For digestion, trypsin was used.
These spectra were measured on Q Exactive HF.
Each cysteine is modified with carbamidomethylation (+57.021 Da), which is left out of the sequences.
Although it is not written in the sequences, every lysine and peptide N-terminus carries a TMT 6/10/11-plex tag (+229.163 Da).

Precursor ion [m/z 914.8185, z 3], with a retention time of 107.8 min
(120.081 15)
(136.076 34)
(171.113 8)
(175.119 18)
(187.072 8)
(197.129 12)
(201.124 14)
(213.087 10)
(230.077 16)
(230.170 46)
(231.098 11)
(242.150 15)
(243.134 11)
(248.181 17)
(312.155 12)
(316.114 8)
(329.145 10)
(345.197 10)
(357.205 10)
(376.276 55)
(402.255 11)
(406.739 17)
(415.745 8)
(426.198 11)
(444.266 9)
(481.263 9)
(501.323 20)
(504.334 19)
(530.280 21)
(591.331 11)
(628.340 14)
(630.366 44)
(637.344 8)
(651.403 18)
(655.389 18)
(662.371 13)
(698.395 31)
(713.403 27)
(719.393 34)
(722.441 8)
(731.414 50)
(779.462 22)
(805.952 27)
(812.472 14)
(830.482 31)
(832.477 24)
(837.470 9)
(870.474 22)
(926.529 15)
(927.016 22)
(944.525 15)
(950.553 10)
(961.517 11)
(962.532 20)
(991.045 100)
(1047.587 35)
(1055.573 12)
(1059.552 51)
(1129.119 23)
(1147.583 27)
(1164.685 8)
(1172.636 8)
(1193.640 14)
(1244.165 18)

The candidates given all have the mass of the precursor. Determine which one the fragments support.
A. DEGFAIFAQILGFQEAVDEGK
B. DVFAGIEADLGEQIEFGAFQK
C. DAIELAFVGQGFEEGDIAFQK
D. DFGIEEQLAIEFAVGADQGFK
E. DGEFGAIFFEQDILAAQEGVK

The answer is B, DVFAGIEADLGEQIEFGAFQK. Matching b and y ions: 2 for A, 15 for B, 6 for C, 3 for D and 2 for E.

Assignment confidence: 0.99
Peaks accounted for:
- 376.276: y1
- 230.170: cleaved tag
- 719.393: b5
- 1147.583: b9
- 832.477: b6
- 779.462: y5
- 504.334: y2
- 651.403: y3
- 242.150: internal AGI
- 926.529: y6
- 120.081: F immonium
- 662.371: b4
- 1055.573: y7
- 961.517: b7
- 591.331: b3
- 345.197: b1
- 444.266: b2
- 316.114: internal EAD
- 722.441: y4
Likely co-fragmented peptide: ATVETVNDLTEYLGALEATEQTILRPQIQGR [z=4] - y1 175.119, b2 402.255, b3 501.323, b4 630.366, y6 698.395, b5 731.414, b6 830.482, b7 944.525, b8 1059.552, b9 1172.636